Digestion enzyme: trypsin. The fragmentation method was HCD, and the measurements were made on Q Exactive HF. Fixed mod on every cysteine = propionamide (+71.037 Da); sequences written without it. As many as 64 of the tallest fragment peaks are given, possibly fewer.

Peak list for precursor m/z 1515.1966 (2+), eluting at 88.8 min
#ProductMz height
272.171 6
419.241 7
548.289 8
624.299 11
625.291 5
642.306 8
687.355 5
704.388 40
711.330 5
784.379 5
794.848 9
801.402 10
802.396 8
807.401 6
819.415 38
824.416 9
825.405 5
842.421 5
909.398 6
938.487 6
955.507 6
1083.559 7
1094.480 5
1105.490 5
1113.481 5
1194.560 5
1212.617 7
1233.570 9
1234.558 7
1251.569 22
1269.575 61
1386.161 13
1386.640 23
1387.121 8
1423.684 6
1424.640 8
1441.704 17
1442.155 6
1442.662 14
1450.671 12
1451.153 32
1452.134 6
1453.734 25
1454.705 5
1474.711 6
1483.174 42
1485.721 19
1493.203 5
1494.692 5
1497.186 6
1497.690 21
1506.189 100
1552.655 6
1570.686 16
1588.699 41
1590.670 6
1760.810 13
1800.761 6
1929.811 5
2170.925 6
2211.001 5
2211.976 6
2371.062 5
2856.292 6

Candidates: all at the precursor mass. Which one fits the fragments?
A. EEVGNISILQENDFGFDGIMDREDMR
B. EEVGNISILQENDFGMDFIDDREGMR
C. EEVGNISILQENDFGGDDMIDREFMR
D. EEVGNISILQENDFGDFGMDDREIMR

Choice D, EEVGNISILQENDFGDFGMDDREIMR.

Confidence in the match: 99%
Fragment annotation: prec-H2O++ at 1506.189, y(10) at 1269.575, y(13) at 1588.699, y(5) at 704.388, y(6) at 819.415, y(10)-H2O at 1251.569, b(13) at 1441.704, y(13)-H2O at 1570.686, y(25)-NH3++ isotope at 1442.662, y(24)++ at 1386.161, b(16) at 1760.810, y(25)++ at 1450.671, b(6)-H2O at 624.299, y(6)-H2O at 801.402, y(13)++ at 794.848, b(8)-H2O at 824.416, b(6) at 642.306, y(4) at 548.289, b(13)-NH3 at 1424.640, y(6)-NH3 at 802.396, b(11) at 1212.617, b(10) at 1083.559, y(3) at 419.241, y(25)-NH3++ at 1442.155, b(13)-H2O at 1423.684, y(18)-NH3 at 2170.925, b(9)-NH3 at 938.487, y(15)++ at 909.398, b(9) at 955.507, y(15)-NH3 at 1800.761, y(20)-NH3 at 2371.062, b(8) at 842.421, b(6)-NH3 at 625.291, y(9)-NH3 at 1105.490, b(8)-NH3 at 825.405, y(5)-NH3 at 687.355, b(7)-H2O at 711.330, y(16)-NH3 at 1929.811, y(18)++ at 1094.480